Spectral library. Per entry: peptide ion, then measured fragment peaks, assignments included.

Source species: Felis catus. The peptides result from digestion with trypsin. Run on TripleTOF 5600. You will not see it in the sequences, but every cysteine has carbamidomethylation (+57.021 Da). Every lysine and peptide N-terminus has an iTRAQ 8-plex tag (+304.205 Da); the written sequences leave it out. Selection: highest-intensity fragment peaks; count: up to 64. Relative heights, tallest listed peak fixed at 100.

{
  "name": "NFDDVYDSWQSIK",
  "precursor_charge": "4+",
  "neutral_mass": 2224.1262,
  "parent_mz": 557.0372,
  "peakList": [[129.105,10],[130.066,19],[132.082,9],[136.076,62,"imm Y"],[139.087,11],[141.098,11],[143.107,17],[145.106,17],[147.110,12],[149.117,9],[153.109,20],[159.092,64,"imm W"],[173.130,13],[175.120,16],[187.088,9],[187.109,10],[198.092,7],[201.123,7,"internal-SI"],[201.185,36],[203.185,18],[205.192,23],[213.089,10],[219.195,31],[221.197,13],[223.204,12],[229.117,7],[229.132,7],[246.124,12],[251.102,7,"internal-YD-CO"],[263.104,9,"internal-FD"],[274.122,9],[279.097,14,"internal-YD"],[305.209,14,"cleaved tag"],[348.123,8],[366.133,11],[371.131,8],[378.125,8,"internal-FDD"],[418.295,19],[419.232,10],[419.254,88,"b1+"],[451.317,94,"y1+"],[538.320,9,"a2+"],[549.318,7],[564.399,18,"y2+"],[566.342,7],[622.386,7],[651.415,16],[651.445,25],[681.352,22,"b3+"],[696.386,15],[762.445,7],[762.474,8],[778.364,7,"b4-H2O+"],[779.343,9,"b4-NH3+"],[779.487,8,"y4+"],[796.372,100,"b4+"],[797.408,9],[809.444,14],[809.476,31],[895.435,18,"b5+"],[895.472,8],[895.492,8],[965.555,8,"y5+"],[1113.672,41]]
}
Posterior probability: 99%

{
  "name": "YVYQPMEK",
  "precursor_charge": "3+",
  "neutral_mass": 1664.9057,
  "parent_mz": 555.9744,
  "peakList": [[101.072,4,"imm Q"],[110.071,7],[129.102,8],[130.085,4],[136.075,88,"imm Y"],[139.086,9],[141.094,6],[143.105,13],[144.080,3],[145.100,7],[145.108,6],[147.043,3],[147.111,9],[149.117,6],[153.103,14],[157.096,4],[159.103,3],[163.109,3],[175.118,4],[181.096,9],[201.105,13,"internal-PM-CO"],[201.182,20],[203.184,9],[205.190,11],[219.194,14],[221.192,7],[223.200,6],[229.102,8,"internal-PM"],[235.147,3],[237.132,4],[261.091,3,"internal-ME"],[292.129,10,"internal-YQ"],[304.221,4],[305.211,13,"cleaved tag"],[340.152,4],[342.158,3],[344.164,5],[358.139,4],[404.280,5],[404.731,3,"y4++"],[440.279,22,"a1+"],[451.314,26,"y1+"],[467.273,10],[468.276,100,"b1+"],[539.339,15],[539.359,8],[562.352,5,"y2-H2O+"],[566.335,5],[566.354,5],[567.344,86,"b2+"],[580.331,6],[580.360,18,"y2+"],[702.412,6,"a3+"],[711.375,4],[711.403,10,"y3+"],[730.377,3],[730.408,17,"b3+"],[747.433,4],[808.424,5],[808.451,16,"y4+"],[808.477,10],[858.453,9],[858.478,6,"b4+"],[858.493,3]]
}
Posterior probability: 99%

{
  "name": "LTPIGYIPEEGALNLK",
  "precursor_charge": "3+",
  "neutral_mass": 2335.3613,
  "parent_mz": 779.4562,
  "peakList": [[136.077,87,"imm Y"],[141.095,15],[143.100,11],[143.109,11],[145.100,13],[145.109,14],[147.112,17],[149.118,14],[159.094,10],[183.152,10],[193.099,9],[199.107,31,"internal-TP"],[201.186,40],[203.184,12],[205.191,16],[211.146,10,"internal-PI"],[219.194,28],[221.195,15],[223.202,17],[227.104,44,"internal-PE"],[268.164,10,"internal-PIG"],[305.209,30],[331.146,62],[356.149,33],[403.234,10],[413.167,16,"internal-PEEG"],[418.290,86,"b1+"],[418.311,15],[451.295,24],[451.316,100,"y1+"],[456.206,17],[475.303,13],[475.322,16],[484.207,20,"internal-PEEGA"],[501.330,40,"b2-H2O+"],[519.328,37],[519.344,61,"b2+"],[564.392,19],[564.407,21,"y2+"],[569.286,13],[649.334,13],[678.432,26],[678.456,26,"y3+"],[729.485,20,"b4+"],[733.447,9],[786.481,71],[786.510,63,"b5+"],[786.548,9],[791.536,19,"y4+"],[919.580,13,"y6+"],[921.543,11],[921.570,35,"a6+"],[921.610,10],[949.526,37],[949.562,90,"b6+"],[949.599,33],[1062.650,93,"b7+"],[1063.684,10],[1168.589,12],[1170.588,9],[1274.668,11],[1274.709,14],[1274.718,11,"y9+"],[1275.731,14,"y9+ isotope"]]
}
Posterior probability: 99%